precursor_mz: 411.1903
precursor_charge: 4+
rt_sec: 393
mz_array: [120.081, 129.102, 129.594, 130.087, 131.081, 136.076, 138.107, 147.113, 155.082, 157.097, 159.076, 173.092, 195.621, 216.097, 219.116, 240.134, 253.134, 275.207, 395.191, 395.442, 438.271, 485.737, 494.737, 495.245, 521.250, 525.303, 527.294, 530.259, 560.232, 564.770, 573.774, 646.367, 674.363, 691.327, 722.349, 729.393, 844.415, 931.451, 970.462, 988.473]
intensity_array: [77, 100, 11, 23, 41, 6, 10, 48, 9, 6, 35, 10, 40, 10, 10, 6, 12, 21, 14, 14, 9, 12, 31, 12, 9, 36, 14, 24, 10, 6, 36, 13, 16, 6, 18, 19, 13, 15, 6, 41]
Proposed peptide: M(ox)VNDAEKFADDDKK (good)
Mods: oxidation on M1 | Theoretical neutral mass: 1640.7352 Da | Intensity explained: 45% | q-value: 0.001 | Taxon: Stylophora pistillata | Observed mass: 1640.732 Da
Fragment ions:
* 120.081 = imm(F)
* 129.102 = y1-H2O
* 129.594 = y2-NH3^2
* 130.087 = y1-NH3
* 138.107 = y2^2
* 147.113 = y1
* 195.621 = y3^2
* 219.116 = a2
* 253.134 = y4^2
* 275.207 = y2
* 395.191 = parent-CH4SO^4
* 395.442 = parent-CH4SO^4 iso1
* 691.327 = y6

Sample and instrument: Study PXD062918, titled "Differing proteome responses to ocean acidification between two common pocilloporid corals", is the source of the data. The sample was obtained from Stylophora pistillata. Sample details: material: whole body tissue; treatment: seawater pCO2 ~940 ppm; time: 62 days; medium: seawater at 28 C; method: Q Exactive HF, label-free. Digestion: trypsin. The technique used to fragment the peptides was HCD.